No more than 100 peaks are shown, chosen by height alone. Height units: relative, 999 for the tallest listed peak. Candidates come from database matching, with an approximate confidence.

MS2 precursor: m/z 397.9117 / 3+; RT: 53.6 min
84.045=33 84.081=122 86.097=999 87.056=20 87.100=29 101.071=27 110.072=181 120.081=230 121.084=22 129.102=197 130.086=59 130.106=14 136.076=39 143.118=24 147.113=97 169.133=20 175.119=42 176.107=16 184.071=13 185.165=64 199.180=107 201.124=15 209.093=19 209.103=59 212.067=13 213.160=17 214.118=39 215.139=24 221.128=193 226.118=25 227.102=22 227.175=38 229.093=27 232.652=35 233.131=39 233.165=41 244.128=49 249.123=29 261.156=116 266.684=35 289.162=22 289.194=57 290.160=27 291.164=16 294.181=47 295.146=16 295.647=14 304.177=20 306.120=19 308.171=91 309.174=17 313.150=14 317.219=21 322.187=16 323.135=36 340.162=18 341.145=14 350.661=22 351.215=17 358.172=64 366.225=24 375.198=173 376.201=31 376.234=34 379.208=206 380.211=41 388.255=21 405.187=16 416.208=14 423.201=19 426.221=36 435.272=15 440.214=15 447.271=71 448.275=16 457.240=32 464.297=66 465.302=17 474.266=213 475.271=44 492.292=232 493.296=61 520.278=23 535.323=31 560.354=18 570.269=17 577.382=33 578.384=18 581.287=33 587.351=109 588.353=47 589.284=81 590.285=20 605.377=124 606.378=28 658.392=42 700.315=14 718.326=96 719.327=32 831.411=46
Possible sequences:
* GLHALILVNNK 99%
Molecular formula: C54H94N16O14
Calculated mass: 1190.7135 Da
Precursor mass error: -0.2 ppm
Backbone bonds with an ion: 8 of 10
Protein: Decorin (dcn, A0A8C4P0V5)
Residues: 106-116
Protein's organism: Dicentrarchus labrax
Neutral mass: 1190.713 Da
Stretches of unproven order: G1-H3
Fragment ions: imm. K-NH3 = 84.081; imm. L/I = 86.097; imm. N = 87.056; imm. L/I+i = 87.100; imm. H = 110.072; y(1)-H2O = 129.102; y(1)-NH3 = 130.086; y(1)-H2O+i = 130.106; a(2) = 143.118; y(1) = 147.113; int. LV-CO = 185.165; int. LI-CO = 199.180; int. HA = 209.103; int. LV = 213.160; int. VN = 214.118; int. LI = 227.175; int. NN = 229.093; y(2)-NH3 = 244.128; y(2) = 261.156; b(3)-H2O = 290.160; y(5)^2 = 294.181; b(3) = 308.171; b(3)+i = 309.174; int. LHA = 322.187; a(4) = 351.215; y(3)-NH3 = 358.172; y(3) = 375.198; y(3)+i = 376.201; b(4) = 379.208; b(4)+i = 380.211; int. LHAL = 435.272; y(4)-NH3 = 457.240; a(5) = 464.297; a(5)+i = 465.302; y(4) = 474.266; y(4)+i = 475.271; b(5) = 492.292; b(5)+i = 493.296; a(6) = 577.382; a(6)+i = 578.384; y(5) = 587.351; y(5)+i = 588.353; b(6) = 605.377; b(6)+i = 606.378
Probable second peptide in the scan: TFLLEYHNR, 3+, precursor 398.21. Ions: y(1) = 175.119; b(2) = 249.123; y(2) = 289.162; y(3) = 426.221; y(4) = 589.284; y(5) = 718.326; y(6) = 831.411

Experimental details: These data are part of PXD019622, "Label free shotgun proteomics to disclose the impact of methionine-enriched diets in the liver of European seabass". The origin of the sample is Dicentrarchus labrax. Sample details: material: liver; time: 85 days of feeding. Proteins were digested with trypsin. Measurements were performed with Q Exactive as the instrument.